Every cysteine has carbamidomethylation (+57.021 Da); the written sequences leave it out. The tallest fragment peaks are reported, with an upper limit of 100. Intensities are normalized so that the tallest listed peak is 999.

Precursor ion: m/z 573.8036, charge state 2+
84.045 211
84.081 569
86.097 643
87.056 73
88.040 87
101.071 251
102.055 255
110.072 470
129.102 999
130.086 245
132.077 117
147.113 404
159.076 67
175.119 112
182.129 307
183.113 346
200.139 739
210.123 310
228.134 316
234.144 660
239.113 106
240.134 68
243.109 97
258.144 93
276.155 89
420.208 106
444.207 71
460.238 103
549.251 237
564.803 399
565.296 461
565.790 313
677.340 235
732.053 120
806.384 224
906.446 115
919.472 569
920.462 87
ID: QVLEKEGESK [almost certain]
Modifications: none
Precursor error: -0.1 ppm
Explained intensity: 77%
Bonds covered: 7 of 9
Protein: Nuclear mitotic apparatus protein 1 (NUMA1, Q14980)
Position in protein: 1240-1249
Measured neutral mass: 1145.593 Da
Fragment assignments: 84.045 [E-H2O immonium], 84.081 [K-NH3 immonium], 86.097 [L/I immonium], 101.071 [a1], 102.055 [E immonium], 129.102 [y1-H2O], 130.086 [y1-NH3], 147.113 [y1], 200.139 [a2], 210.123 [b2-H2O], 228.134 [b2], 234.144 [y2], 240.134 [int. EK-H2O], 258.144 [int. EK], 420.208 [y4], 444.207 [int. EKEG], 460.238 [y8^2+], 549.251 [y5], 564.803 [precursor-H2O^2+], 565.296 [precursor-NH3^2+], 677.340 [y6], 806.384 [y7], 919.472 [y8]

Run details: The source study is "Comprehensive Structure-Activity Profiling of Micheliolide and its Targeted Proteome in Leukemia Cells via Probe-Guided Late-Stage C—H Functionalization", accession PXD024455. The sample was obtained from Homo sapiens. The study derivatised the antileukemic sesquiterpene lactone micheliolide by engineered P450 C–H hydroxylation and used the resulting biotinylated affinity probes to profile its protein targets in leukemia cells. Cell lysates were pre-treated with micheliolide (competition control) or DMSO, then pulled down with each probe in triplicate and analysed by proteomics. Experimental condition: strain: M9-ENL1; material: cell lysate; extract: neutravidin pull-down with biotinylated micheliolide probe. enzyme=trypsin. Mass spectrometer Q Exactive Plus, fragmentation HCD.